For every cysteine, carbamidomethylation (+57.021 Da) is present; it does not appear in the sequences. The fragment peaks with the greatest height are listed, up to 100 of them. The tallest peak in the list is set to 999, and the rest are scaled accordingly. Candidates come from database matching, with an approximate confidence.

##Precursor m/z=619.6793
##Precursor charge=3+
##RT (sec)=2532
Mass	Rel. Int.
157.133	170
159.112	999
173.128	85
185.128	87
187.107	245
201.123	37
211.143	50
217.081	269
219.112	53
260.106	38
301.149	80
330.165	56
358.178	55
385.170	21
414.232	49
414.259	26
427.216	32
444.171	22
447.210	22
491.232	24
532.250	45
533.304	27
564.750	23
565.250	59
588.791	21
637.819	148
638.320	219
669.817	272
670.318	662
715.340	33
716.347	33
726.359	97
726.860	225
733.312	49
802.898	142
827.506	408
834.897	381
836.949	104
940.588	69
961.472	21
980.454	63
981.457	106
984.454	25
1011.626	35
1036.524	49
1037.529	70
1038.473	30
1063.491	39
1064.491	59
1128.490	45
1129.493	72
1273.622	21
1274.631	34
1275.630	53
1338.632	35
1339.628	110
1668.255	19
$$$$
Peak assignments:
827.506  y7
157.133  a2
836.949  y15^2
185.128  b2
940.588  y8
1011.626  y9
414.259  y7^2
Top hit: AIAFAEENAIPINVTKR (good, 90%)
Molecular formula: C83H137N23O25 | Theoretical neutral mass: 1856.0156 Da | Backbone bonds with an ion: 4 of 16 | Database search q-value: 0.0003 | Protein's organism: Mycolicibacterium smegmatis | Order taken from the database: A1-I2, A3-N8, P11-R17

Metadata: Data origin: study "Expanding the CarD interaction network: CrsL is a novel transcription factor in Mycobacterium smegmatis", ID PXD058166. The material is from Mycolicibacterium smegmatis. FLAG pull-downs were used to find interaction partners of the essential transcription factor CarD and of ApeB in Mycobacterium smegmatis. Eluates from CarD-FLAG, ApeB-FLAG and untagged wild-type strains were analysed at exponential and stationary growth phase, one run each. Experimental condition: material: cells; genotype: wild type (untagged); time: stationary phase (24 h); medium: Middlebrook 7H9 with 0.2% glycerol and 0.05% Tween 80; extract: anti-FLAG immunoprecipitation eluate. The peptides come from proteins digested with trypsin. Fragmentation was carried out by HCD, with Orbitrap Fusion Lumos as the instrument.